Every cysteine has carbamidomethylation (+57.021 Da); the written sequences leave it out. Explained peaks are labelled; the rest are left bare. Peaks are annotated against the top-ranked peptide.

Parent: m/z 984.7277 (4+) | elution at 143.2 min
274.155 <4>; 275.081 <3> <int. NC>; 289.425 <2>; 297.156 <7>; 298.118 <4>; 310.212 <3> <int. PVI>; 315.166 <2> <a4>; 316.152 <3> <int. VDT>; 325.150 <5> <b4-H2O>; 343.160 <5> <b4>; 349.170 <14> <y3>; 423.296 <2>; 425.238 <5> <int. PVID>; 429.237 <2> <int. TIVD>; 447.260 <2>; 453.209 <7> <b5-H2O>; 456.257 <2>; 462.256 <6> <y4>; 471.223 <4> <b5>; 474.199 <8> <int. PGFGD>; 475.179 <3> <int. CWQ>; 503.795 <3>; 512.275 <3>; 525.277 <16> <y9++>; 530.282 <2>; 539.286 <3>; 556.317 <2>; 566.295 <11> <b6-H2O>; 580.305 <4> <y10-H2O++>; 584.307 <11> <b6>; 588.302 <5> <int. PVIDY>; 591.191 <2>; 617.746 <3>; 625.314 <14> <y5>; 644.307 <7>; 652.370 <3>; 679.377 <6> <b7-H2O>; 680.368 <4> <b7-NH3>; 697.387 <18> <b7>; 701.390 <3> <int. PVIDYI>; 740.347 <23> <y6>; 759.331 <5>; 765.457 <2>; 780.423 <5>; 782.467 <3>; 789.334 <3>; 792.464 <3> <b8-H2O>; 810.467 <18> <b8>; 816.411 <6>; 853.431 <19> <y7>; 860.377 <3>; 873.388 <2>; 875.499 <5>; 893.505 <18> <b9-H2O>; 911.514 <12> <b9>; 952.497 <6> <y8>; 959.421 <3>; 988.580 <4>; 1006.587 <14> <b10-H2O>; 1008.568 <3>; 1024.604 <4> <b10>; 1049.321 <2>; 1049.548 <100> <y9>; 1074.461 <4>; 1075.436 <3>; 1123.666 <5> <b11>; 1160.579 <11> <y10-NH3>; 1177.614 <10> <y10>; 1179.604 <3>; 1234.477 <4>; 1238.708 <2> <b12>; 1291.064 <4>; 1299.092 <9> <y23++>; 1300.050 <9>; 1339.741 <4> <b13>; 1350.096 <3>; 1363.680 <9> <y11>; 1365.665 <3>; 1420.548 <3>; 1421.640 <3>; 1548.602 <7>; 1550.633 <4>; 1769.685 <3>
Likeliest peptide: EGGVQLLLTIVDTPGFGDAVDNSNCWQPVIDYIDSK
Assignment confidence: almost certain
Modifications: only the fixed ones
Precursor mass error: -3.0 ppm
Intensity explained: 74%
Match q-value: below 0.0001
Measured neutral mass: 3934.882 Da
Order taken from the database: E1-V4, P14-C25, D34-K36

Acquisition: Sample organism: Cricetulus griseus. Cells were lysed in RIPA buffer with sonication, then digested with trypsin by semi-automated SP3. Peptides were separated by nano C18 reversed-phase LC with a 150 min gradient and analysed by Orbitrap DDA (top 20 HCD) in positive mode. The sample: strain: CHO-K1 (monoclonal antibody producing); material: cells; medium: SFM-II; treatment: temperature shift to 31 °C. The peptides come from proteins digested with trypsin. Instrument: Orbitrap Eclipse, HCD.